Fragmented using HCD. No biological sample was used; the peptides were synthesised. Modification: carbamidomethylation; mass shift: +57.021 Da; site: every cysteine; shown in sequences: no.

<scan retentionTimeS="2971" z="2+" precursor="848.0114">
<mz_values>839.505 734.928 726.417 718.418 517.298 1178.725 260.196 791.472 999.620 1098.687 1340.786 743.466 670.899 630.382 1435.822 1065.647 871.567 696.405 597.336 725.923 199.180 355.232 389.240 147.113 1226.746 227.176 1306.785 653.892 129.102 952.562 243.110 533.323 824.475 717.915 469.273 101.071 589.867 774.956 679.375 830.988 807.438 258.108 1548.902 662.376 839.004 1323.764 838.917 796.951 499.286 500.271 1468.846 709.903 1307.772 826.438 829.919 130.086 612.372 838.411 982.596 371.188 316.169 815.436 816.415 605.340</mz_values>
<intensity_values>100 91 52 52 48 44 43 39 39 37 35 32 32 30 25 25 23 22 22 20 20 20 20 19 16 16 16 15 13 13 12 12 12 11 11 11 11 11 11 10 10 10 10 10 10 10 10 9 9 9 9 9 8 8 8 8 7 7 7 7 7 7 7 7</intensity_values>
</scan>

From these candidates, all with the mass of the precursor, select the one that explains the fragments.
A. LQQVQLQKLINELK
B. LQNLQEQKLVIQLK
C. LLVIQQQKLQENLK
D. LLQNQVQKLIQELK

Option D.

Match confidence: very high, 99%
Peak annotations:
* 101.071 = Imm-Q
* 129.102 = y1-H2O
* 130.086 = y1-NH3
* 147.113 = y1
* 199.180 = a2
* 227.176 = b2
* 243.110 = QN internal
* 258.108 = QE internal
* 260.196 = y2
* 355.232 = b3
* 389.240 = y3
* 469.273 = b4
* 499.286 = y4-H2O
* 500.271 = y4-NH3
* 517.298 = y4
* 533.323 = b9++
* 589.867 = b10++
* 597.336 = b5
* 612.372 = y5-H2O
* 630.382 = y5
* 653.892 = b11++
* 670.899 = y11++
* 679.375 = b6-NH3
* 696.405 = b6
* 709.903 = b12-NH3++
* 718.418 = b12++
* 725.923 = y12-H2O++
* 726.417 = y12-NH3++
* 734.928 = y12++
* 743.466 = y6
* 774.956 = b13++
* 791.472 = y13++
* 807.438 = b7-NH3
* 839.004 = precursor-H2O++
* 839.505 = precursor-NH3++
* 871.567 = y7
* 952.562 = b8
* 982.596 = y8-NH3
* 999.620 = y8
* 1065.647 = b9
* 1098.687 = y9
* 1178.725 = b10
* 1226.746 = y10
* 1306.785 = b11
* 1323.764 = y11-NH3
* 1340.786 = y11
* 1435.822 = b12
* 1468.846 = y12
* 1548.902 = b13